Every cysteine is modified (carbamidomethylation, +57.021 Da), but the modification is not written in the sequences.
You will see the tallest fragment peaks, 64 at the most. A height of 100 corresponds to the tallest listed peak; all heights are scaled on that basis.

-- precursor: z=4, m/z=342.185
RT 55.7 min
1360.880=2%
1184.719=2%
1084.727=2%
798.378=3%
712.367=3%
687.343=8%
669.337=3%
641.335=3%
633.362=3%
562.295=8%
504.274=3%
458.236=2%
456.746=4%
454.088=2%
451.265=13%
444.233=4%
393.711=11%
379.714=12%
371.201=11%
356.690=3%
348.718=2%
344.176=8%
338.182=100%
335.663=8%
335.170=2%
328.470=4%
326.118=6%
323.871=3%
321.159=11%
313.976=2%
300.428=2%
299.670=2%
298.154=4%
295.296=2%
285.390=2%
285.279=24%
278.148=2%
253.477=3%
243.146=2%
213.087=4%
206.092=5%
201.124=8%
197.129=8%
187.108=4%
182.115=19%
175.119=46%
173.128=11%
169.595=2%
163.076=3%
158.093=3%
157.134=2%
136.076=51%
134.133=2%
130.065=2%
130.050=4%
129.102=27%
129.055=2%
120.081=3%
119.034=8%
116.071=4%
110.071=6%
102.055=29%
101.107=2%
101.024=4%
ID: KWKEDVELYR (0.99)
Formula: C63H96N16O18
Share of listed intensity explained: 55%
Cleavages seen: 6 of 9
Order not fixed by the main ion series: K1-W2, K3-D5
Annotated peaks: 101.11: a1, 102.06: imm. E, 136.08: imm. Y, 158.09: b2 2+, 169.60: y2 2+, 175.12: y1, 278.15: b4-NH3 2+, 298.15: b2-NH3, 335.17: b5-H2O 2+, 335.66: b5-NH3 2+, 338.18: y2, 344.18: b5 2+, 393.71: b6 2+, 451.27: y3, 458.24: b7 2+, 562.30: y4-H2O, 669.34: b5-H2O, 687.34: b5

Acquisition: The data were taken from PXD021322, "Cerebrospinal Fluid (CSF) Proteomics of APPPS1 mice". The specimen is from Mus musculus. Sample conditions: material: cerebrospinal fluid; time: adult. enzyme=trypsin. Tandem mass spectra were obtained on Q Exactive by means of HCD fragmentation.